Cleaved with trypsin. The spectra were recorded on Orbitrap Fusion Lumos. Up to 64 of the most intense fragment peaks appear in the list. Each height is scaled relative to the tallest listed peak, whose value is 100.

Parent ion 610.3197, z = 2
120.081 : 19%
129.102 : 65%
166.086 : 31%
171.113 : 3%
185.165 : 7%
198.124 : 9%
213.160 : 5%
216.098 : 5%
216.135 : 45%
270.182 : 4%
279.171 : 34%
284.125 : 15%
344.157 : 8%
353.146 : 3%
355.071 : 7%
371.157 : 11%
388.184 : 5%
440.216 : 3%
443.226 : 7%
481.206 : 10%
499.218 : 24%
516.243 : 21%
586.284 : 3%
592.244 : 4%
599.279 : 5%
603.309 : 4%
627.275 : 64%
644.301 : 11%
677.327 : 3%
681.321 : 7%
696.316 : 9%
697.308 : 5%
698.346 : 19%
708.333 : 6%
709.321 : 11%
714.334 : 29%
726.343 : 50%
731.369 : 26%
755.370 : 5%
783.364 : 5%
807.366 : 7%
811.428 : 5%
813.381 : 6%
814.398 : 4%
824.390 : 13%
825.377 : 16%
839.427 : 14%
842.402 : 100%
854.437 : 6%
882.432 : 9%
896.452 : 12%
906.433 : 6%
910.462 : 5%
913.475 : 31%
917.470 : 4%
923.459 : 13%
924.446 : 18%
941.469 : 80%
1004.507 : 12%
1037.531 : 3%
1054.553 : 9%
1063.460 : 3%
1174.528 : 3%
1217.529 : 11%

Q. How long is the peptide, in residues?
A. 11 amino acid residues.

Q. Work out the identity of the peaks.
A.
166.086  y1 +F
279.171  y2 +L
1004.507  y9
216.135  b2 +SK
586.284  b6
842.402  b8 +QQ
941.469  b9 +V
1054.553  b10 +L
198.124  b2-18
824.390  b8-18
825.377  b8-17
923.459  b9-18
924.446  b9-17
1037.531  b10-17
913.475  a9
185.165  VL-28 internal
213.160  VL internal
216.098  SQ internal
284.125  PGE internal
344.157  SQQ internal
371.157  PGES internal
443.226  SQQV internal
499.218  PGESQ internal
627.275  PGESQQ internal
120.081  immonium F

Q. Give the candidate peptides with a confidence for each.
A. SKPGESQQVLF
Estimated confidence: very high, 99%